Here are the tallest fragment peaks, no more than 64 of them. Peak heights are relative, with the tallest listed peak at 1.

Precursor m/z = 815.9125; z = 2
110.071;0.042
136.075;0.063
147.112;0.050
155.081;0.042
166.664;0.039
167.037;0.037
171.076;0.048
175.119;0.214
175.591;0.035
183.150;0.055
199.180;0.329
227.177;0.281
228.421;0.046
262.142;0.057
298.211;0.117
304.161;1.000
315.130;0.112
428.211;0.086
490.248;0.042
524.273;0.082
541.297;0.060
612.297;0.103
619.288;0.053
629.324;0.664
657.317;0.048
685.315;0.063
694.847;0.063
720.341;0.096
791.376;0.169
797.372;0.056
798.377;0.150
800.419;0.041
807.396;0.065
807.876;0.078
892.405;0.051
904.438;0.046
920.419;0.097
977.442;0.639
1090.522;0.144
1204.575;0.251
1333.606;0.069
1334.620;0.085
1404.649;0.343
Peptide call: ILAENLGEATEDIDK, 0.99
Mods: none | Calculated mass: 1629.8097 Da | Mass error: +0.4 ppm | Matched intensity: 52% | Bonds covered: 12 of 14 | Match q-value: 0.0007 | Organism: Rattus norvegicus
Marked peaks:
147.11,y1
199.18,a2
227.18,b2
262.14,y2
298.21,b3
315.13,int. AEN
428.21,int. LAEN
490.25,y4
524.27,b5-NH3
541.30,b5
619.29,y5
720.34,y6
791.38,y7
807.40,prec-NH3^2
920.42,y8
977.44,y9
1090.52,y10
1204.58,y11
1333.61,y12
1334.62,y12 13C
1404.65,y13

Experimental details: Material from Rattus norvegicus was analysed. Experimental condition: material: decellularized polycaprolactone fiber reinforced biotube. Protein digestion was performed with trypsin. The instrument in this experiment was Orbitrap Fusion; ions were fragmented by HCD.